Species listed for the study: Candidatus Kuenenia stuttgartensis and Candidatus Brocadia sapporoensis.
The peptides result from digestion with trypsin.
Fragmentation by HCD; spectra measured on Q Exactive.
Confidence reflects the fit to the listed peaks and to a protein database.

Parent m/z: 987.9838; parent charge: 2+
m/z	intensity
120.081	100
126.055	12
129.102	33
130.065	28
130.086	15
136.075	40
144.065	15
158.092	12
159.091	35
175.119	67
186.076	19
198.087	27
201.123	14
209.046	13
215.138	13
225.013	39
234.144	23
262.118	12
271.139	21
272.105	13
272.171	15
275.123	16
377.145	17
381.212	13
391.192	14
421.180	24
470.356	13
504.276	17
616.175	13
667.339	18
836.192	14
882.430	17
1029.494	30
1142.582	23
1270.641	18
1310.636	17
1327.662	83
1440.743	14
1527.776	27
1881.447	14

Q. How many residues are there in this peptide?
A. Residue count: 18.

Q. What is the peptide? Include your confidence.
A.
1) GTGMTSLGQLFNTYITDR (very high, 99%)

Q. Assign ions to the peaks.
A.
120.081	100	immonium F
126.055	12	?
129.102	33	?
130.065	28	?
130.086	15	?
136.075	40	immonium Y
144.065	15	?
158.092	12	y1-NH3
159.091	35	?
175.119	67	y1
186.076	19	?
198.087	27	b3-H2O
201.123	14	internal SL
209.046	13	?
215.138	13	internal IT
225.013	39	?
234.144	23	?
262.118	12	internal FN
271.139	21	?
272.105	13	?
272.171	15	?
275.123	16	?
377.145	17	?
381.212	13	?
391.192	14	y3
421.180	24	?
470.356	13	?
504.276	17	y4
616.175	13	?
667.339	18	y5
836.192	14	?
882.430	17	y7
1029.494	30	y8
1142.582	23	y9
1270.641	18	y10
1310.636	17	y11-NH3
1327.662	83	y11
1440.743	14	y12
1527.776	27	y13
1881.447	14	?

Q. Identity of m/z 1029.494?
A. Identity of m/z 1029.494: y8 - the last 8 residues (FNTYITDR), charge 1+.

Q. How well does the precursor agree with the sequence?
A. Calculation gives m/z 987.9831, hence an error of +0.7 ppm.